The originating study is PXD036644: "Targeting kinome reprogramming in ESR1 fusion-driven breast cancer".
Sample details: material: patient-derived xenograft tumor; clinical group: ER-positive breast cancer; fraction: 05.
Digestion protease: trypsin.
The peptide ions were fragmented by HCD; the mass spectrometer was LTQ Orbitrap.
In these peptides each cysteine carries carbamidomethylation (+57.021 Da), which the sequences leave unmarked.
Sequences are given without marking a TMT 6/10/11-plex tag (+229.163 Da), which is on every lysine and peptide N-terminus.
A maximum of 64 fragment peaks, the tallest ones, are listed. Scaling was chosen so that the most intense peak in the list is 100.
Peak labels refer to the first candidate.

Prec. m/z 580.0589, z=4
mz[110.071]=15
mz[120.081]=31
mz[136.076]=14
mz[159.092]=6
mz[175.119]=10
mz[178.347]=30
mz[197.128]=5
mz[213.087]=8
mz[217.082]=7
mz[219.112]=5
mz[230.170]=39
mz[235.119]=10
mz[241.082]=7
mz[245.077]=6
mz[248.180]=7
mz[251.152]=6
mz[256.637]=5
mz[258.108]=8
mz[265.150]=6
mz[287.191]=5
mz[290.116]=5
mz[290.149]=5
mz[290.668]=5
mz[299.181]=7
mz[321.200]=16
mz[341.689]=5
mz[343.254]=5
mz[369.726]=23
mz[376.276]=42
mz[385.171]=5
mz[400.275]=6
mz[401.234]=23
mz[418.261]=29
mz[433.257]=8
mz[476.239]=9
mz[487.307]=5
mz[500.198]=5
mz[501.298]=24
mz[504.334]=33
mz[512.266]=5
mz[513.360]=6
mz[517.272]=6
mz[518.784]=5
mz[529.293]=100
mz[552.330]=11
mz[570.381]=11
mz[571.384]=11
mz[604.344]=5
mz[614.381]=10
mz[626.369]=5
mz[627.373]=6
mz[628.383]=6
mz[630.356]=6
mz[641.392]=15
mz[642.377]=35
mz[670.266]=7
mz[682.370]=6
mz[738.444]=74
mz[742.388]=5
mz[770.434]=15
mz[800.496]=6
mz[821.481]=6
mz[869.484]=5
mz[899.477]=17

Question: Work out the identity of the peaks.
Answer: imm. H 110.07, imm. F 120.08, internal FA 219.11, cleaved tag 230.17, internal PH 235.12, internal QE 258.11, b1 287.19, internal AAM[Oxidation] 290.12, internal FAA 290.15, y3++ 321.20, y4++ 369.73, y1 376.28, b2 401.23, y2-NH3 487.31, a3 501.30, y2 504.33, b3-NH3 512.27, b3 529.29, a4 614.38, y3 641.39, b4 642.38, y4 738.44, b5 770.43, y5 869.48, b6 899.48

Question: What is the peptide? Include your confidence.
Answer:
* GNQLQEFAAM[Oxidation]LMPHQK (0.90)
* GNQLQEFAAMLM[Oxidation]PHQK (0.05)
Same sequence; the site is what is uncertain.

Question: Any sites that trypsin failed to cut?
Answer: The peptide contains none.

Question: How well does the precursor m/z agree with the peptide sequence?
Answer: The calculated m/z comes out at 580.0604, for an error of -2.6 ppm.

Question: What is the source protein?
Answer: COP9 signalosome complex subunit 4 (COPS4, Q9BT78, Homo sapiens), residues 275 to 290 (shared; other genes: 1).

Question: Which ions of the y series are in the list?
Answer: y1, y2, y3, y4 and y5.